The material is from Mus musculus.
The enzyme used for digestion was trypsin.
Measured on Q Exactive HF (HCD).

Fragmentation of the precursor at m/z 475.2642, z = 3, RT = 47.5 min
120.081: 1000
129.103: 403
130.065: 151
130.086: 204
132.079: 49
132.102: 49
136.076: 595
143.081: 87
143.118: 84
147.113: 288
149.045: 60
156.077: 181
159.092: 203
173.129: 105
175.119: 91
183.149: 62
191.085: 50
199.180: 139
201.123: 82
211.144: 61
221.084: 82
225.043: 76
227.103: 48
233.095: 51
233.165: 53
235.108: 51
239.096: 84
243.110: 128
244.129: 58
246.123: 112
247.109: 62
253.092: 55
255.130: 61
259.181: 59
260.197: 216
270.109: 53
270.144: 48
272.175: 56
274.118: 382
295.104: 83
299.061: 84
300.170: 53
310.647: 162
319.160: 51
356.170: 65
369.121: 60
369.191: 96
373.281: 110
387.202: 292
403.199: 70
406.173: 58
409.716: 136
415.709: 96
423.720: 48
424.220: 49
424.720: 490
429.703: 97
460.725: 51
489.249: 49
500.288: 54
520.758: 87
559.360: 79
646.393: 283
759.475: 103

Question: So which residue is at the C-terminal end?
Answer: Lysine, i.e. K.

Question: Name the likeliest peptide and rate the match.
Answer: {"MKNQYLSWLIK": 0.99}

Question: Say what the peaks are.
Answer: 147.11 y1, 260.20 y2, 373.28 y3, 559.36 y4, 646.39 y5, 759.48 y6, 129.10 y1-H2O, 130.09 y1-NH3, 243.11 b4-NH3++, 369.19 internal-LSW-H2O, 387.20 internal-LSW, 406.17 internal-NQY, 500.29 internal-LSWL, 136.08 imm. Y, 159.09 imm. W

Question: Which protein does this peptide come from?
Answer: Arylacetamide deacetylase (Aadac, Q99PG0), residues 386 to 396.

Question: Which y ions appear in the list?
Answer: y1, y2, y3, y4, y5 and y6.

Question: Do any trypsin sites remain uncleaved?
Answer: After K2; 1 in total.

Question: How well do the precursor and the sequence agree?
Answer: Since the calculated m/z is 475.2637, the error works out to +1.0 ppm.